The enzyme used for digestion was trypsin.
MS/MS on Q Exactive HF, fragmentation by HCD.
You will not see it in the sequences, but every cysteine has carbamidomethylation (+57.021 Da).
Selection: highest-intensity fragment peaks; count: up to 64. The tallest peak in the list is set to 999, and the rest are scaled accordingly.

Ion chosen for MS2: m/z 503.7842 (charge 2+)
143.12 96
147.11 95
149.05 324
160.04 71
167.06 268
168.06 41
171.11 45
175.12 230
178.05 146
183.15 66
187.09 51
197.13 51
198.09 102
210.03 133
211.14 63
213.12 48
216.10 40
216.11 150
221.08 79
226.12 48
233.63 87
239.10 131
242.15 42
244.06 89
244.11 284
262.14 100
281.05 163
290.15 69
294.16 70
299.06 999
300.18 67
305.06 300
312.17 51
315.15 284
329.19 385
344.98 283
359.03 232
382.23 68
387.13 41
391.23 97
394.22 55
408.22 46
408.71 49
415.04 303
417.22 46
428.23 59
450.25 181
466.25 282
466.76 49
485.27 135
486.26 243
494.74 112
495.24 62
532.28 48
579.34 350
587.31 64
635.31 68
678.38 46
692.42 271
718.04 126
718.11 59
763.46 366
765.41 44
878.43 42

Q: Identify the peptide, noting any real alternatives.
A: GWALLHPGR [99%]

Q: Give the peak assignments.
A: 329.19 y3 | 763.46 y7 | 579.34 y5 | 244.11 b2 | 315.15 b3 | 466.25 y4 | 692.42 y6 | 175.12 y1 | 216.11 a2 | 233.63 y4^2 | 382.23 y7^2 | 428.23 b4 | 312.17 y3-17 | 466.76 y8-17^2 | 678.38 b6